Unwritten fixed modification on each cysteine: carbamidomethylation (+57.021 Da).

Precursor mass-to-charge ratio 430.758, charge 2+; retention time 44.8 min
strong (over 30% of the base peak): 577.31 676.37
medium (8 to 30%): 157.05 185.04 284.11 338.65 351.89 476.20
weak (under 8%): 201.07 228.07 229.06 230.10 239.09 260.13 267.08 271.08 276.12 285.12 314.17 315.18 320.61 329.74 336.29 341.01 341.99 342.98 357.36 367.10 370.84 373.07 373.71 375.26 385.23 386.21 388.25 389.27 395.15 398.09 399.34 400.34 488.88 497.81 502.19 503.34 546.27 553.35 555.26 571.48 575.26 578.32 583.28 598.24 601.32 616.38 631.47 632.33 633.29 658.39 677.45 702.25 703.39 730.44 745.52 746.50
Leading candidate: ALVTTDLK
Confidence: 99%
Molecular formula: C38H69N9O13 | Explained intensity: 67% | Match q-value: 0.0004 | Protein: Oligopeptide transport system permease protein (oppF, Q600F7) | Protein positions: 315-322 | Organism: Mesomycoplasma hyopneumoniae | Precursor neutral mass: 859.501 Da
Peak labels:
157.05 → a2
185.04 → b2
260.13 → y2
284.11 → b3
338.65 → y6²⁺
385.23 → b4
395.15 → y7²⁺
476.20 → y4
577.31 → y5
578.32 → y5+i
583.28 → b6-H2O
601.32 → b6
658.39 → y6-H2O
676.37 → y6
677.45 → y6+i

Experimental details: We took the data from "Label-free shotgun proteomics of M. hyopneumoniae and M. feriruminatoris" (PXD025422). Organisms in this study: Mesomycoplasma hyopneumoniae 232 and Mycoplasma feriruminatoris. Experimental condition: strain: 232; material: cells; medium: Hayflick medium without glucose with 0.5% sodium pyruvate; time: 48 h growth. Digestion of the proteins employed trypsin. MS instrument: LTQ Orbitrap Velos | fragmentation: CID. Fragment tolerance: 0.5 m/z.